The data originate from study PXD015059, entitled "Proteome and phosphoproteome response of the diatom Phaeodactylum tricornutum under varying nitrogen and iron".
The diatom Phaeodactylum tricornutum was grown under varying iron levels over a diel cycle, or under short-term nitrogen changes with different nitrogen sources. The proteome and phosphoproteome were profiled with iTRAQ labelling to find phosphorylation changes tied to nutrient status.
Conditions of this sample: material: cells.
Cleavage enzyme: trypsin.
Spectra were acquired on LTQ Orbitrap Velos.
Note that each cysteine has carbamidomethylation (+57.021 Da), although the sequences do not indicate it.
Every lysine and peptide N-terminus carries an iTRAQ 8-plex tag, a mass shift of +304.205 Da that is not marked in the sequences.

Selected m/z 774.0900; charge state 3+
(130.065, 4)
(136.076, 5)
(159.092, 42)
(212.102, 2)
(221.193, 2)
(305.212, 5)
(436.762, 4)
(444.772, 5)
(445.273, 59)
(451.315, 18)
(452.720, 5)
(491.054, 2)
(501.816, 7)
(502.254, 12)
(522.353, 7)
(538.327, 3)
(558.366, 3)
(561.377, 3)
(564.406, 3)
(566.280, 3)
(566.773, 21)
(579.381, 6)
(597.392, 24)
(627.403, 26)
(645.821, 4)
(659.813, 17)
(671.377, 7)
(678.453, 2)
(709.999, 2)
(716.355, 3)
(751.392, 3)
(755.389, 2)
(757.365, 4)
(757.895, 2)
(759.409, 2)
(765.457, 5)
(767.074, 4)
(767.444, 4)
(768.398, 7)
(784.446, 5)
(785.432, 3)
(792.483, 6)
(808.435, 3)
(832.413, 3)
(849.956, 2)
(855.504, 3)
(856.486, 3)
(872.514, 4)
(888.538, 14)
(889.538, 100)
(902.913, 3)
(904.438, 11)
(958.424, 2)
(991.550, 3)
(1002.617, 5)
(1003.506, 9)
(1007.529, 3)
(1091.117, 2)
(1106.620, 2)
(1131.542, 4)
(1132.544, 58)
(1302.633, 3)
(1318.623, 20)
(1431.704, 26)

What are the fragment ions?
889.538 = y5 | 445.273 = y5 2+ | 1132.544 = b7 | 159.092 = imm(W) | 1431.704 = b9 | 1318.623 = b8 | 451.315 = y1 | 904.438 = b5 | 1003.506 = b6 | 501.816 = y6 2+ | 768.398 = p-NH3 3+ | 792.483 = y4 | 1002.617 = y6 | 136.076 = imm(Y) | 305.212 = whole tag | 872.514 = y5-NH3 | 757.365 = b4 | 436.762 = y5-NH3 2+ | 564.406 = y2 | 678.453 = y3 | 212.102 = internal PN

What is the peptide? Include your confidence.
1. N(+0.98)SSYFVEWIPNNLK	0.95

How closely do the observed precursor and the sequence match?
The m/z should be 774.0860 in theory, so the error is +5.2 ppm.

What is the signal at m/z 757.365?
m/z 757.365 represents b4, namely the first 4 residues (NSSY), charge 1+.

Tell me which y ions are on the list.
y1, y2, y3, y4, y5 and y6.

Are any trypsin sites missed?
The peptide contains none.